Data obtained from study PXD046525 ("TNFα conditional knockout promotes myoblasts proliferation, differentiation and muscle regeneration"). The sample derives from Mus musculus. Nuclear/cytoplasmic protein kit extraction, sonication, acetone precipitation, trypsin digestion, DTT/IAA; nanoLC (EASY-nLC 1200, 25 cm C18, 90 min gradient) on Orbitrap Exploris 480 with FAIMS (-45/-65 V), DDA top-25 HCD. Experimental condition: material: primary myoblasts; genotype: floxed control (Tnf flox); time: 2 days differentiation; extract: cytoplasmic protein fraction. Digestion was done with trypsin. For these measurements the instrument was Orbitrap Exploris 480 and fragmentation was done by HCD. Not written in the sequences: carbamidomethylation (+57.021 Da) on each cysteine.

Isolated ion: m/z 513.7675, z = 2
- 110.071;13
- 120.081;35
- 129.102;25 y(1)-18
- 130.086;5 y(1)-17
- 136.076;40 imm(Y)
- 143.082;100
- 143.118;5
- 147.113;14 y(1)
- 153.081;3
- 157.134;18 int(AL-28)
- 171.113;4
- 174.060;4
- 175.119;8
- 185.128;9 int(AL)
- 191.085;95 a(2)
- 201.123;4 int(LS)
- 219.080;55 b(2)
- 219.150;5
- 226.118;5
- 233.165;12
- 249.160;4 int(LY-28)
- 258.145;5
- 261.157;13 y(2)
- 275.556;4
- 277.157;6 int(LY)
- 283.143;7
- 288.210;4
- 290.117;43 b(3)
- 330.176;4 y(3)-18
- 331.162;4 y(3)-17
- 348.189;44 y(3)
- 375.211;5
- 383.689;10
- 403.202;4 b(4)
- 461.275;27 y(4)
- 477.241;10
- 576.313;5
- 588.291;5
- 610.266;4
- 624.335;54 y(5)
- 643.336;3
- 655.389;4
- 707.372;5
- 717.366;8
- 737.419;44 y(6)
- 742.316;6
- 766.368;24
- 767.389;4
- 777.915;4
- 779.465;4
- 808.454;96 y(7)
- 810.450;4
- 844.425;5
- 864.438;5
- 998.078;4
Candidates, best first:
- SMALYLSNK, probability 0.99
Chemical formula: C45H75N11O14S
Error: -1.1 ppm
Explained intensity: 64%
Neutral mass: 1025.520 Da
Residues whose order the peaks leave open: S1-M2